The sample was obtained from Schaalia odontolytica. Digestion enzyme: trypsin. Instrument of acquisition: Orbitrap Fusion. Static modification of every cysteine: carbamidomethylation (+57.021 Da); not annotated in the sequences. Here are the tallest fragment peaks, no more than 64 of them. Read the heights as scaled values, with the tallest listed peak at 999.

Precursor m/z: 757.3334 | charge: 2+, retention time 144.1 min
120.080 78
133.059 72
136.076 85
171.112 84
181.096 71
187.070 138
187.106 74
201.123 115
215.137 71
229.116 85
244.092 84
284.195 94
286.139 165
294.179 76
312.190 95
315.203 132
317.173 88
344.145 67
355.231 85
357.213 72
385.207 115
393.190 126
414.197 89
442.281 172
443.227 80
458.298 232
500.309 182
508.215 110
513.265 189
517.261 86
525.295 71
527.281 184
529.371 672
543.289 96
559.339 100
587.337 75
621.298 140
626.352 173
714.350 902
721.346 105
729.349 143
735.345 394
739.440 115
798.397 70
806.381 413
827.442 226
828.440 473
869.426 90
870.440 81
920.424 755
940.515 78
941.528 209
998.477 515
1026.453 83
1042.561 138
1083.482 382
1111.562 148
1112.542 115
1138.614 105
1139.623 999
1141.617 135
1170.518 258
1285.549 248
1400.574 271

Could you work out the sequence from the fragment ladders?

A precursor at m/z 757.3334 with charge 2+ means a neutral mass of 1512.652 Da.

The y ions, taken from the C-terminus, build up from water plus a proton (19.018):
y? 393.190: +374.172 = a gap that this step does not resolve
y? 508.215: +115.025 = D
y? 621.298: +113.083 = L/I
y? 735.345: +114.047 = N
y? 806.381: +71.036 = A
y? 920.424: +114.043 = N
y? 1083.482: +163.058 = Y
y? 1170.518: +87.036 = S
y? 1285.549: +115.031 = D
y? 1400.574: +115.025 = D
From the last y ion up to MH+: 113.09 = L/I

From the N-terminus, the b series, with one proton (1.007) as its origin:
b2 229.116: +228.109 = a gap consistent with D + L/I, or E + V, or M + P
b3 344.145: +115.029 = D

Putting the steps together: LDDSYNANLD<gap 374.172>. This is not a full sequence. Leu and Ile weigh the same, so both are written L.

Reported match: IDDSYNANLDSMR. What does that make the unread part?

Gap 374.172 -> SMR (374.174)
Its calculated mass is 1512.651 Da, and the precursor gives 1512.652.

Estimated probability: 99%
Assignments: 136.076 = Imm-Y, 201.123 = a2, 229.116 = b2, 344.145 = b3, 393.190 = y3, 414.197 = internal-ANLD, 508.215 = y4, 621.298 = y5, 735.345 = y6, 806.381 = y7, 920.424 = y8, 1083.482 = y9, 1170.518 = y10, 1285.549 = y11, 1400.574 = y12